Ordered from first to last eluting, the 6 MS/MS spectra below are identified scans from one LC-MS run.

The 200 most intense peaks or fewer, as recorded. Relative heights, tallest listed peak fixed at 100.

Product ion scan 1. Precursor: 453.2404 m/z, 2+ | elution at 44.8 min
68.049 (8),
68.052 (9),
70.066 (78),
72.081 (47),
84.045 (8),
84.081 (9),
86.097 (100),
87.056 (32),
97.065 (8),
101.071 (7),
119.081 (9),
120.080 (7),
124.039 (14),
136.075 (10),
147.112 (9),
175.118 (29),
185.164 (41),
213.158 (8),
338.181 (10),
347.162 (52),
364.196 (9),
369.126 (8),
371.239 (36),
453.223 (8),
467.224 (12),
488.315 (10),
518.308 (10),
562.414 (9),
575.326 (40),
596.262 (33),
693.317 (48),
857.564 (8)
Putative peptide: LVPEEYR - 99%
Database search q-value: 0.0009
Explained peaks:
175.118: y1
338.181: y2
467.224: y3
596.262: y4
693.317: y5
347.162: y5 2+
213.158: b2
185.164: a2
70.066: imm(P)
72.081: imm(V)
84.045: imm(E-H2O)
86.097: imm(L/I)
136.075: imm(Y)

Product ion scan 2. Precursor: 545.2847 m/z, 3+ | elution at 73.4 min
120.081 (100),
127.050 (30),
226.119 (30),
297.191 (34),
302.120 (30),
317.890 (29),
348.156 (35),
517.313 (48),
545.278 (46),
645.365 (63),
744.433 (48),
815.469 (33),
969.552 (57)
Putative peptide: FEAVAM(ox)PGAVQTLQR - 90%
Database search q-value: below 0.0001
Explained peaks:
517.313: y4
645.365: y5
744.433: y6
815.469: y7
969.552: y9
348.156: b3
226.119: internal PGA
302.120: internal M(ox)PG
120.081: imm(F)

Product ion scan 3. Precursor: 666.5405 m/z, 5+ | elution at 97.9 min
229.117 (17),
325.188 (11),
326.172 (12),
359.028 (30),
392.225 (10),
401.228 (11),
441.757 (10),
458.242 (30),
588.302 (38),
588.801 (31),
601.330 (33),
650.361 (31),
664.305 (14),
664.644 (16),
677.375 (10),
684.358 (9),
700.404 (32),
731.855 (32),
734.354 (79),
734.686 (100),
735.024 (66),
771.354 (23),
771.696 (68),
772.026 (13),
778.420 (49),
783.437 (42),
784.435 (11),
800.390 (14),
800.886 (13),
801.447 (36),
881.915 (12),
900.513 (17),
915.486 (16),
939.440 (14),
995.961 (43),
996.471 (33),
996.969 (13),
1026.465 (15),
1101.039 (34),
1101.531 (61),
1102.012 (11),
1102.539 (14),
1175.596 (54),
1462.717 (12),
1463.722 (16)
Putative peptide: FKDPIVTVVEPINNYHSAEPYHQQYLAR - 90%
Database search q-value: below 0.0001
Explained peaks:
650.361: y5
778.420: y6
915.486: y7
458.242: y7 2+
1175.596: y9
588.302: y9 2+
1462.717: y12
731.855: y12 2+
800.390: y13 2+
881.915: y14 2+
995.961: y16 2+
664.305: y16 3+
1101.039: y18 2+
734.354: y18 3+
601.330: b5
700.404: b6
801.447: b7
401.228: b7 2+
900.513: b8
783.437: b7-H2O
392.225: b7-H2O 2+
441.757: b8-H2O 2+
229.117: internal VE
325.188: internal PIN
326.172: internal DPI
588.801: y9 2+ 13C
664.644: y16 3+ 13C
734.686: y18 3+ 13C
735.024: y18 3+ 13C2
784.435: b7-H2O 13C
800.886: y13 2+ 13C
996.471: y16 2+ 13C
996.969: y16 2+ 13C2
1101.531: y18 2+ 13C
1463.722: y12 13C

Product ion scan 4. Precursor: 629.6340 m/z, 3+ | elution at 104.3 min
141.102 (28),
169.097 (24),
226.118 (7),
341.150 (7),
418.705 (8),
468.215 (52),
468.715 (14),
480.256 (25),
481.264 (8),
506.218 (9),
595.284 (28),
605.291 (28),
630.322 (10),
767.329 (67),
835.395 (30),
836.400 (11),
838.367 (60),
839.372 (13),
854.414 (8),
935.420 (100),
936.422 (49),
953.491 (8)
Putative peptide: KDFDVFTVPAGDDTFGR - 90%
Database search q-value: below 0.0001
Explained peaks:
480.256: y4
595.284: y5
767.329: y7
838.367: y8
935.420: y9
468.215: y9 2+
506.218: b4
605.291: b5
226.118: b2-H2O
835.395: b7-H2O
141.102: internal PA-CO
169.097: internal PA
468.715: y9 2+ 13C
481.264: y4 13C
836.400: b7-H2O 13C
839.372: y8 13C
936.422: y9 13C

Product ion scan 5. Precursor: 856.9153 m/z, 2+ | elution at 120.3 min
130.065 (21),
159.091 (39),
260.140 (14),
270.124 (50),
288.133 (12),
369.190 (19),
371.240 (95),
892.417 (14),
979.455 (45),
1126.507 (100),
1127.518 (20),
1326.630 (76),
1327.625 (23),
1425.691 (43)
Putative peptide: WTVSLFSYNEDPVR - 90%
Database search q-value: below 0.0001
Explained peaks:
371.240: y3
892.417: y7
979.455: y8
1126.507: y9
1326.630: y11
1425.691: y12
288.133: b2
270.124: b2-H2O
369.190: b3-H2O
260.140: a2
159.091: imm(W)
1127.518: y9 13C
1327.625: y11 13C

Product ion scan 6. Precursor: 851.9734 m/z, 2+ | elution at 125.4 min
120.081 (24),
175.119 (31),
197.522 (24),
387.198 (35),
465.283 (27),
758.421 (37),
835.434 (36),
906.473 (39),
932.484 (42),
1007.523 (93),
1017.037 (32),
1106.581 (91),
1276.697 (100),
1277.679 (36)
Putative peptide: EVVVGLVTATSFLPDR - 90%
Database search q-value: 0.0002
Explained peaks:
175.119: y1
387.198: y3
835.434: y7
906.473: y8
1007.523: y9
1106.581: y10
1276.697: y12
120.081: imm(F)

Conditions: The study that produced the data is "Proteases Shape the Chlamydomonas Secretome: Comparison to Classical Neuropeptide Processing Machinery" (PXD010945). The sample originates from Chlamydomonas reinhardtii. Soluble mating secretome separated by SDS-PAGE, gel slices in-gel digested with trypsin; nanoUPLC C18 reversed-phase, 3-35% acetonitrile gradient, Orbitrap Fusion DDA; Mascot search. Experimental condition: material: soluble secretome of mating gametes; extract: SDS-PAGE gel slice, tryptic digest. Digestion: trypsin. Spectra were acquired on Orbitrap Fusion.